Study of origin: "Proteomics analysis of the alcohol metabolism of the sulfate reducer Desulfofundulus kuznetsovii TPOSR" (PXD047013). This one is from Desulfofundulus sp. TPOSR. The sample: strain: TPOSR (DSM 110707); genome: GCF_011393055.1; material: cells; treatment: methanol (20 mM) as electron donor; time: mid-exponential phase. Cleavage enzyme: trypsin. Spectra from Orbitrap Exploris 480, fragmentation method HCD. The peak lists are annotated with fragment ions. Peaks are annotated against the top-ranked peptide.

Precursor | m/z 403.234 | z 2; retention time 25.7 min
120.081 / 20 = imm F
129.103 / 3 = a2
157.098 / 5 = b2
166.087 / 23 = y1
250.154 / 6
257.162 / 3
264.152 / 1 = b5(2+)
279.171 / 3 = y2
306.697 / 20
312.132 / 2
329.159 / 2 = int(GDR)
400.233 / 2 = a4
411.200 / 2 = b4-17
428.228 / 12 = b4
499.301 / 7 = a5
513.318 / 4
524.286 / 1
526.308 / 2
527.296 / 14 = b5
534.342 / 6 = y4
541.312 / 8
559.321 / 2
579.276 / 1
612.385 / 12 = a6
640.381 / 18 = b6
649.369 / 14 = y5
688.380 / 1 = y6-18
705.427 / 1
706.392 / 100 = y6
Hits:
1. VGDRVLF [confident]
Modifications: none | Chemical formula: C37H60N10O10 | Calculated mass: 804.4494 Da | Explained intensity: 83% | Cleavages seen: 6 of 6 | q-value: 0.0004 | Measured neutral mass: 804.453 Da | Peptide ends: one end was not made by the enzyme